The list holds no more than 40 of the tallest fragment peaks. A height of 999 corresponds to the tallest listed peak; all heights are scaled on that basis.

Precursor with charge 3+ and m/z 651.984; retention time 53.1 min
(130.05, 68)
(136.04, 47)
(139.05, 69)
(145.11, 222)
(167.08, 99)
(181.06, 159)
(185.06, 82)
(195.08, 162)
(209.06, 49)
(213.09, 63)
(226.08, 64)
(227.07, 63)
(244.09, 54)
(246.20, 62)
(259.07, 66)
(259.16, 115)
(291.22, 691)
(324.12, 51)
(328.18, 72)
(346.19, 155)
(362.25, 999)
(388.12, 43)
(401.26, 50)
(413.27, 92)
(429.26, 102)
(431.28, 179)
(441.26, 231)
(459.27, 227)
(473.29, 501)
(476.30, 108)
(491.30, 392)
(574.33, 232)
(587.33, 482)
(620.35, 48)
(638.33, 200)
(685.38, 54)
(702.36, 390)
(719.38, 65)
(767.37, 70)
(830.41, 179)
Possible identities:
1. [+144.1021]-NSLQDQLDEEM[+15.9949]EAK[+144.1021], confident
Modifications: an iTRAQ 4-plex tag on the N-terminus, oxidation on M11 and an iTRAQ 4-plex tag on K14
Monoisotopic mass: 1952.9241 Da
Backbone bonds with an ion: 11 of 13
Protein match: Myosin-11 (MYH11, P35749)
Position in protein: 1346-1359
Species: Homo sapiens
Observed mass: 1952.930 Da
Fragment annotation: {"362.25": "y2", "291.22": "y1", "473.29": "y3-18", "587.33": "b4", "491.30": "y3", "702.36": "b5", "574.33": "y4-64", "441.26": "b3-18", "459.27": "b3", "638.33": "y4", "431.28": "a3", "830.41": "b6", "346.19": "b2", "259.16": "b1", "328.18": "b2-18", "767.37": "y5", "244.09": "int QD"}

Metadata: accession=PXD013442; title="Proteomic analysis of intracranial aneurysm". Organism(s): Homo sapiens. Sample details: material: brain vessel tissue; groups in itraq mix: control and three intracranial aneurysm subgroups (pooled). The protease here was trypsin. The instrument was LTQ Orbitrap, and the fragmentation method was HCD.